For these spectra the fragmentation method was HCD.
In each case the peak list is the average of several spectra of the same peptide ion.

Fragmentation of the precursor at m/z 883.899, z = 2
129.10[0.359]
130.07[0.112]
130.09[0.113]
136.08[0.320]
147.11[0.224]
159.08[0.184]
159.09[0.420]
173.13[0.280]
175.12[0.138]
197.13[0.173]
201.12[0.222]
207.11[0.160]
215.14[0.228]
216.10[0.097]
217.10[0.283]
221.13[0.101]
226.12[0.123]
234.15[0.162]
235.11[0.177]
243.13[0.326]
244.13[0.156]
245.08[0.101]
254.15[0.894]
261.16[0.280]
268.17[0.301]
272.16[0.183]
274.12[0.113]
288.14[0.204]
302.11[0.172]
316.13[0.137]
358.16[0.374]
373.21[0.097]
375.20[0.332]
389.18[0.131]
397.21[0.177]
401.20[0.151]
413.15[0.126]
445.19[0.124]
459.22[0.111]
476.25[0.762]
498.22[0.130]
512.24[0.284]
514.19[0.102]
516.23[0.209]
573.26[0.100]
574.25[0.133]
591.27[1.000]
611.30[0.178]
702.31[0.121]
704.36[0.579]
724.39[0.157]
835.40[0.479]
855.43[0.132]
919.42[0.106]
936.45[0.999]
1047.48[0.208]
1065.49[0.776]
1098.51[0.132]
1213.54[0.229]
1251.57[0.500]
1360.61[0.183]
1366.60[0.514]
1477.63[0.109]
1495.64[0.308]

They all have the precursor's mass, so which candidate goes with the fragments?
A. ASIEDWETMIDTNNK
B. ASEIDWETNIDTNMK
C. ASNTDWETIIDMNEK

Answer: A
Tally of matched b and y ions: 17 for A, 10 for B and 2 for C.

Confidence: 0.99
Ion assignments: 129.10 [y1-H2O], 130.09 [y1-NH3], 147.11 [y1], 159.08 [b2], 159.09 [immonium W], 173.13 [int(SI-CO)], 201.12 [int(SI)], 215.14 [int(IE-CO)], 216.10 [int(TN)], 243.13 [int(IE)], 244.13 [y2-NH3], 245.08 [int(ED)], 254.15 [b3-H2O], 261.16 [y2], 272.16 [b3], 274.12 [int(DW-CO)], 288.14 [int(WE-CO)], 302.11 [int(DW)], 316.13 [int(WE)], 358.16 [int(IED)], 373.21 [a4], 375.20 [y3], 401.20 [b4], 445.19 [int(SIED)], 459.22 [y4-NH3], 476.25 [y4], 498.22 [b5-H2O], 516.23 [b5], 573.26 [y5-H2O], 574.25 [y5-NH3], 591.27 [y5], 702.31 [b6], 704.36 [y6], 835.40 [y7], 919.42 [y8-NH3], 936.45 [y8], 1047.48 [y9-H2O], 1065.49 [y9], 1251.57 [y10], 1366.60 [y11], 1477.63 [y12-H2O], 1495.64 [y12]